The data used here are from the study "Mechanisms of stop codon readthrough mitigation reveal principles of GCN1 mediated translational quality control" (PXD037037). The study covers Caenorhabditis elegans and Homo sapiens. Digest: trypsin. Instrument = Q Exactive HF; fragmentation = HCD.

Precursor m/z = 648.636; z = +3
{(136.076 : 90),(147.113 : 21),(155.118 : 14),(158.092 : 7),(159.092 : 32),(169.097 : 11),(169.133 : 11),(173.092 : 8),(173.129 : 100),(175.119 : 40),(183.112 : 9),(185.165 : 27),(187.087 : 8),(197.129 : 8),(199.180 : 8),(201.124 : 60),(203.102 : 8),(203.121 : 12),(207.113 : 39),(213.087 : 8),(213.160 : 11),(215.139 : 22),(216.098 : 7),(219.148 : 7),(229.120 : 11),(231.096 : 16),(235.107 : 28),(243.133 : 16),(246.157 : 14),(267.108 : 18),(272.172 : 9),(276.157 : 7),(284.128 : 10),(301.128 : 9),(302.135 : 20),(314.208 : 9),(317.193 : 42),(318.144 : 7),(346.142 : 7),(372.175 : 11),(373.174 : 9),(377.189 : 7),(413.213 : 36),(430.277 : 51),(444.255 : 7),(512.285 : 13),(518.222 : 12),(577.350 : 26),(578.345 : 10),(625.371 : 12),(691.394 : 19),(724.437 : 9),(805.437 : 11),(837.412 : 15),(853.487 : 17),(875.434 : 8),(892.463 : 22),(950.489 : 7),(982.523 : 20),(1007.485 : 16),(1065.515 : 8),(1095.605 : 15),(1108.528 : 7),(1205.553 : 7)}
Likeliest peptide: YATEAWNTDSNNFLAAR (0.99)
Modified residues: none
Chemical formula: C85H122N24O29
Monoisotopic mass: 1942.8810 Da
Explained intensity: 48%
Bonds covered: 11 of 16
From protein: TPR_REGION domain-containing protein (rmd-2, Q8MQB5)
Protein's organism: Caenorhabditis elegans
Precursor neutral mass: 1942.886 Da
Order taken from the database: Y1-A2, T3-N7
Annotation: 136.08 immonium Y, 158.09 y(1)-NH3, 159.09 immonium W, 173.09 AT internal, 175.12 y(1), 203.10 TE-CO internal, 207.11 a(2), 213.09 TE-H2O internal, 216.10 NT internal, 231.10 TE internal, 235.11 b(2), 246.16 y(2), 301.13 WN internal, 302.14 ATE internal, 317.19 y(3), 318.14 b(3)-H2O, 373.17 ATEA internal, 430.28 y(4), 518.22 b(5)-H2O, 577.35 y(5), 691.39 y(6), 805.44 y(7), 875.43 y(8)-NH3, 892.46 y(8), 1007.49 y(9), 1108.53 y(10), 1205.55 y(11)-NH3
Probable co-eluting peptide: SILEEVLVHEK, charge 2, m/z 648.37; its peaks: 147.11 y(1), 201.12 b(2), 276.16 y(2), 314.21 b(3), 413.21 y(3), 512.29 y(4), 724.44 y(6), 982.52 y(8), 1095.61 y(9)